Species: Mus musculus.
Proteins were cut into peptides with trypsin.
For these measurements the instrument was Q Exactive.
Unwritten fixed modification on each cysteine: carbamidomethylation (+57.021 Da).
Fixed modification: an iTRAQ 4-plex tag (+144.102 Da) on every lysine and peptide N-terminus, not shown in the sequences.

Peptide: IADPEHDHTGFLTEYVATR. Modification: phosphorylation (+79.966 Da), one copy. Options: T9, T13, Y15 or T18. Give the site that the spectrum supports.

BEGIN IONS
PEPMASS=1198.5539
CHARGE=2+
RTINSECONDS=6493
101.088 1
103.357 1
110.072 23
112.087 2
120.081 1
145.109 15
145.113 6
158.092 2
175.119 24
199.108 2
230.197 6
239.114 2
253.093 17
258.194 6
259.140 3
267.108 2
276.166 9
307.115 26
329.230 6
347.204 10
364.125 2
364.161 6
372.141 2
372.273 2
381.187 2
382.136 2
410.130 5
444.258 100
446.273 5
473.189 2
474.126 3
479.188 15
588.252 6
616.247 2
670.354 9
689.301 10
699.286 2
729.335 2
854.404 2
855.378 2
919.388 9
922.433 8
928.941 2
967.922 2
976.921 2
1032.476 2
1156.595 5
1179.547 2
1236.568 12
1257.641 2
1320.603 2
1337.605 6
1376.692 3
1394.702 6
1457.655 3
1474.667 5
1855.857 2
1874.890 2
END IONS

Judged by y5+ at 689.301 and b14++ at 854.404, the fit is to Y15 and not to T13. y2+ at 276.166, y3+ at 347.204 and y4+ at 446.273: consistent with Y15, not with T18. The site that agrees with y5+ at 689.301, y8+ at 1032.476 and y10+ at 1236.568 is Y15 and not T9. Result: site Y15, IADPEHDHTGFLTEY(ph)VATR.

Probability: 99%
Identified fragments: 444.258 (b3+) | 175.119 (y1+) | 110.072 (imm. H) | 253.093 (int. HD) | 145.109 (cleaved tag) | 479.188 (int. DPEH) | 1236.568 (y10+) | 347.204 (y3+) | 689.301 (y5+) | 919.388 (y7+) | 670.354 (b5+) | 276.166 (y2+) | 922.433 (b7+) | 1337.605 (y11+) | 230.197 (a1+) | 258.194 (b1+) | 364.161 (int. PEH) | 329.230 (b2+) | 1474.667 (y12+) | 446.273 (y4+) | 1457.655 (y12-NH3+) | 474.126 (int. TEY(ph)) | 259.140 (y2-NH3+) | 729.335 (y12-NH3++) | 364.125 (int. EHD-H2O) | 1032.476 (y8+) | 855.378 (y14-NH3++) | 616.247 (int. PEHDH) | 967.922 (y16-H2O++) | 854.404 (b14++) | 976.921 (y16++) | 158.092 (y1-NH3+) | 1320.603 (y11-NH3+) | 382.136 (int. EHD) | 1179.547 (y9+) | 267.108 (int. EH) | 112.087 (imm. R-NH3) | 239.114 (int. HT) | 120.081 (imm. F)